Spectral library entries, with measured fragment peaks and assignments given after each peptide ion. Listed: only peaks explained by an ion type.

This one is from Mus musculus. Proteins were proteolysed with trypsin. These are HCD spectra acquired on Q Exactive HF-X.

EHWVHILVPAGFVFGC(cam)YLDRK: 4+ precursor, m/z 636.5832
110.0717|110 [imm(H)]
120.0811|678 [imm(F)]
129.1026|131 [y1-H2O]
133.0432|52 [imm(C(cam))]
136.0759|153 [imm(Y)]
141.1027|103 [internal PA-CO]
169.0975|102 [internal PA]
199.1811|114 [internal IL-CO]
226.1190|225 [internal PAG]
227.1756|117 [internal IL]
249.0990|107 [b2-H2O]
267.1092|145 [b2]
303.2144|180 [y2]
336.1571|71 [b5-H2O²⁺]
345.1611|146 [b5²⁺]
373.1884|217 [internal PAGF]
392.6981|175 [b6-H2O²⁺]
401.7035|384 [b6²⁺]
418.2393|82 [y3]
449.2416|146 [b7-H2O²⁺]
453.1896|53 [b3]
456.2232|71 [y7²⁺]
458.2457|314 [b7²⁺]
472.2556|156 [internal PAGFV]
498.7749|59 [b8-H2O²⁺]
507.7813|111 [b8²⁺]
510.5902|341 [y13³⁺]
529.7579|169 [y8²⁺]
531.3264|89 [y4]
552.2548|50 [b4]
579.2972|50 [y9²⁺]
620.3358|144 [b11²⁺]
671.3026|145 [b5-H2O]
681.3364|144 [y11²⁺]
689.3140|279 [b5]
693.8662|72 [b12²⁺]
694.3816|160 [y5]
716.8556|163 [y12²⁺]
756.3787|48 [y13-H2O²⁺]
765.3826|1000 [y13²⁺]
784.3813|91 [b6-H2O]
802.4022|117 [b6]
814.9180|164 [y14²⁺]
854.4214|81 [y6]
871.4573|51 [y15²⁺]
897.4717|111 [b7-H2O]
911.4385|322 [y7]
915.4834|148 [b7]
996.5375|91 [y17²⁺]
1014.5511|196 [b8]
1058.5088|318 [y8]
1157.5632|101 [y9]
Chance of being right: 99%

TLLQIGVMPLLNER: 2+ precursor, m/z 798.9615
101.0715|118 [imm(Q)]
175.1202|108 [y1]
187.1448|286 [a2]
197.1297|90 [b2-H2O]
215.1390|501 [b2]
270.1811|96 [internal IGV]
328.2231|233 [b3]
456.2816|284 [b4]
569.3660|78 [b5]
741.4283|463 [y6]
872.4648|374 [y7]
971.5333|111 [y8]
1028.5563|1000 [y9]
1141.6295|336 [y10]
1269.6915|118 [y11]
Chance of being right: 99%